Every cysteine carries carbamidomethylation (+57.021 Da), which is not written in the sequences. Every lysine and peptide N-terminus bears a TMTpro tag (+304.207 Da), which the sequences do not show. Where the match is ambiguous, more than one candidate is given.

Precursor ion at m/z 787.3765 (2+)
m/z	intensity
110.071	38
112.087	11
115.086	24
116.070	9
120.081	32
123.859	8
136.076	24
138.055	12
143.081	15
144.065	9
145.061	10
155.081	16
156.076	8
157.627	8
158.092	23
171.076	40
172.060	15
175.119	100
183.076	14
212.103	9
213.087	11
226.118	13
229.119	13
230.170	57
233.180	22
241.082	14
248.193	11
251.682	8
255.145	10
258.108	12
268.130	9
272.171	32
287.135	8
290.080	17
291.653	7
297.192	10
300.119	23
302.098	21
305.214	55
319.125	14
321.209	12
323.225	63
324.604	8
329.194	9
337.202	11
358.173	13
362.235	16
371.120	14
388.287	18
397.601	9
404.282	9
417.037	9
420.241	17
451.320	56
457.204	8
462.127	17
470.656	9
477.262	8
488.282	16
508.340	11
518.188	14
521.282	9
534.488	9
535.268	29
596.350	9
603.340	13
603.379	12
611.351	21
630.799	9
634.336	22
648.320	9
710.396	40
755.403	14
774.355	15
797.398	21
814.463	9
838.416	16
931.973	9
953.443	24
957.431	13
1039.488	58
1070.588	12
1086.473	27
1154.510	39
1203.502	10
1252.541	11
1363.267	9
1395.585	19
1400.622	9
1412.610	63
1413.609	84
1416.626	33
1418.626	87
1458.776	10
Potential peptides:
1. DDVYCELAER (confidence 99%)
Chemical formula: C60[13C]7H105N15[15N]2O24S
Theoretical neutral mass: 1572.7415 Da
Matched intensity: 25%
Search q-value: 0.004
Source protein: Coiled-coil domain-containing protein 80 (CCDC80, Q76M96)
Protein positions: 173-182
Taxon: Homo sapiens
Measured neutral mass: 1572.738 Da
Annotation:
m/z 175.119: y1
m/z 1039.488: y8
m/z 305.214: cleaved tag
m/z 1154.510: y9
m/z 535.268: b2
m/z 1086.473: b6
m/z 136.076: Y immonium
m/z 158.092: y1-NH3
m/z 634.336: b3
m/z 797.398: b4
m/z 420.241: b1
m/z 488.282: y4
m/z 957.431: b5
m/z 358.173: y3-NH3
m/z 112.087: R-NH3 immonium
m/z 287.135: y2-NH3

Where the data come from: Sample organism: Homo sapiens. Proteins were subjected to digestion with trypsin. Instrument: Orbitrap Exploris 480, HCD.